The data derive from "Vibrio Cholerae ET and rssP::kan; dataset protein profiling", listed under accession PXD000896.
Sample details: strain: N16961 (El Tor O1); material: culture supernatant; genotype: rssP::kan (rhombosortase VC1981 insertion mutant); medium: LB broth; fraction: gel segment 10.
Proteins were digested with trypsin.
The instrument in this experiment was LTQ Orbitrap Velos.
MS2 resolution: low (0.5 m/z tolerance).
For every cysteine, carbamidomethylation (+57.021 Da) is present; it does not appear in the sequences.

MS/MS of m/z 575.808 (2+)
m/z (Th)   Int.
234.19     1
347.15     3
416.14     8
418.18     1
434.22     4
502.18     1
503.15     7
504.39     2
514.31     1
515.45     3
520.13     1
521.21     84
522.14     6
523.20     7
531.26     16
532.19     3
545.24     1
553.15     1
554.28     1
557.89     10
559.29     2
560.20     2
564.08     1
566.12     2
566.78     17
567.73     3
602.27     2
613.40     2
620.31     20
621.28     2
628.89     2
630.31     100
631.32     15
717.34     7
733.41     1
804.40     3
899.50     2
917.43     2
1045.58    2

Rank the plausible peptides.
FAQALVSSLQS [0.99]

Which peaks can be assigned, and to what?
- 416.14: y4-18
- 418.18: b4
- 434.22: y4
- 503.15: y5-18
- 521.21: y5
- 522.14: y5 isotope
- 531.26: b5
- 532.19: b5 isotope
- 566.78: p-18^2
- 620.31: y6
- 621.28: y6 isotope
- 630.31: b6
- 631.32: b6 isotope
- 717.34: b7
- 899.50: b9-18
- 917.43: b9
- 1045.58: b10

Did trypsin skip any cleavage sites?
None present.

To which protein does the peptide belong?
UPF0352 protein VC_2040 (VC_2040, Q9KQF8), residues 61 to 71.

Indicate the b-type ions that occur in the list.
b4, b5, b6, b7, b9 and b10.